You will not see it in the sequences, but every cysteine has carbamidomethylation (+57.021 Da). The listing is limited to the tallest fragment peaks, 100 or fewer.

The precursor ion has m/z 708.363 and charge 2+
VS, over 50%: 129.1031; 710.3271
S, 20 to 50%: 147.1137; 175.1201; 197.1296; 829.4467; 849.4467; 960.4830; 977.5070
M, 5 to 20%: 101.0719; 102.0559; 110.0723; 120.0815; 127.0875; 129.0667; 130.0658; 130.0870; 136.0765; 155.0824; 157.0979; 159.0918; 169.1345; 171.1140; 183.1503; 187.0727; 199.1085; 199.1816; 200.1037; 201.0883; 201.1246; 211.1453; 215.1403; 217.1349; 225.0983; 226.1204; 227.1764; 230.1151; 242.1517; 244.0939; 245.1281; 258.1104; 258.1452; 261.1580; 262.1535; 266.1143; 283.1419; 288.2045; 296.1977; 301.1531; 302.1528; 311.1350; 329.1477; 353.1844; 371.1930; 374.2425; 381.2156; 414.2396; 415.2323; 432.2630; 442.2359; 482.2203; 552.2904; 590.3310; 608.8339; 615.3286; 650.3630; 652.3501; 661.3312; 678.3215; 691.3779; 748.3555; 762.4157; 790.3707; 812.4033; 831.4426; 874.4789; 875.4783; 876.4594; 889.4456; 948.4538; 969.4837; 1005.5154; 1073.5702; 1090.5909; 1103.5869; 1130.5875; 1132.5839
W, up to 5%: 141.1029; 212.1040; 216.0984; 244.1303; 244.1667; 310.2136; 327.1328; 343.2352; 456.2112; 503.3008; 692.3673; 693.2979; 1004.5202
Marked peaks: 129.1031 [a2], 829.4467 [y7], 147.1137 [y1], 101.0719 [Imm-Q], 120.0815 [Imm-F], 261.1580 [y2], 102.0559 [Imm-E], 157.0979 [b2], 130.0870 [y1-NH3], 1073.5702 [y9], 1130.5875 [y10], 374.2425 [y3], 258.1452 [a3], 244.1303 [y2-NH3]
Sequences that fit:
1. VGEGPFPTEQLNK	99%
PTMs: none | Molecular formula: C63H98N16O21 | Calculated mass: 1414.7092 Da | Cleavages seen: 7 of 12 | Source protein: Adenylosuccinate synthetase (ADE12, P0CH96) | Location: 275-287 | Species: Candida albicans | Observed mass: 1414.711 Da | Order taken from the database: V1-G2, P5-F6, P7-Q10

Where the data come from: The sample originates from Candida albicans. Conditions of this sample: material: isolated mitochondria; extract: FASP trypsin digest. enzyme=trypsin. The mass spectrometer used was LTQ Orbitrap Elite, with HCD as the fragmentation method.